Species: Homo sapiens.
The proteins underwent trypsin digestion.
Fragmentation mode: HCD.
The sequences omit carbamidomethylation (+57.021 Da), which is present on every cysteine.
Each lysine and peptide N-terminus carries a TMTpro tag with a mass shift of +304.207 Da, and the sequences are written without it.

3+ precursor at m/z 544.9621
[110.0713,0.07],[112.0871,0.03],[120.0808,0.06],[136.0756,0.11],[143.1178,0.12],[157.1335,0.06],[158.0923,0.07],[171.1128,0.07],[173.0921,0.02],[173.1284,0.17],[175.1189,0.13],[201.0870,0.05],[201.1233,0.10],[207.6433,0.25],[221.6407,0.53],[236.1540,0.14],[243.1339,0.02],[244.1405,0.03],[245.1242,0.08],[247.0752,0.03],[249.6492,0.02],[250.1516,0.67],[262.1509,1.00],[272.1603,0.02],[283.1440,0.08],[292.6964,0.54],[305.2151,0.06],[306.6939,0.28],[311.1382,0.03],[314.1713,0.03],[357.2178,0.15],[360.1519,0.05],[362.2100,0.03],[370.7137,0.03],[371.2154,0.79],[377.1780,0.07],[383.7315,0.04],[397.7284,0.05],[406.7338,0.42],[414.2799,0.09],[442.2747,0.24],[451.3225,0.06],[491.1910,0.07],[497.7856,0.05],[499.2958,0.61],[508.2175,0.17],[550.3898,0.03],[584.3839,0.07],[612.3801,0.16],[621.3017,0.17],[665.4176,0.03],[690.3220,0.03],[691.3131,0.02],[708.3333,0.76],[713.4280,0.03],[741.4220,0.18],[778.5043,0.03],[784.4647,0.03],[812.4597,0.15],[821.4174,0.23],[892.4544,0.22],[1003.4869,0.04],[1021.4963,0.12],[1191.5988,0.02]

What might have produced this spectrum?
HGLEAISIMDSR [99%]

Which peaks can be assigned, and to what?
262.1509	y2
371.2154	b4++
708.3333	y6
250.1516	b2++
499.2958	b2
221.6407	b1++
406.7338	b5++
306.6939	b3++
442.2747	b1
821.4174	y7
892.4544	y8
741.4220	b4
173.1284	internal IS-CO
508.2175	y4
621.3017	y5
612.3801	b3
812.4597	b5
175.1189	y1
1021.4963	y9
143.1178	internal GL-CO
201.1233	internal IS
414.2799	a1
245.1242	y2-NH3
110.0713	imm H
491.1910	y4-NH3
377.1780	y3
584.3839	a3
171.1128	internal GL
158.0923	y1-NH3
305.2151	cleaved tag
497.7856	b7-H2O++
360.1519	y3-NH3
397.7284	b5-H2O++
201.0870	internal EA
1003.4869	y9-H2O
362.2100	b4-H2O++
690.3220	y6-H2O
713.4280	a4
244.1405	y2-H2O
314.1713	internal LEA
112.0871	imm R-NH3
247.0752	internal MD
784.4647	a5
173.0921	internal EA-CO
691.3131	y6-NH3
272.1603	internal AIS
243.1339	internal LE
1191.5988	y11

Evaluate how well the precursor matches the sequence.
m/z (calc) = 544.9615; error = +1.2 ppm.

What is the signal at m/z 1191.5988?
At m/z 1191.5988 the ion is y11, which denotes the last 11 residues (GLEAISIMDSR), charge 1+.

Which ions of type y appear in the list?
y1, y2, y3, y4, y5, y6, y7, y8, y9 and y11.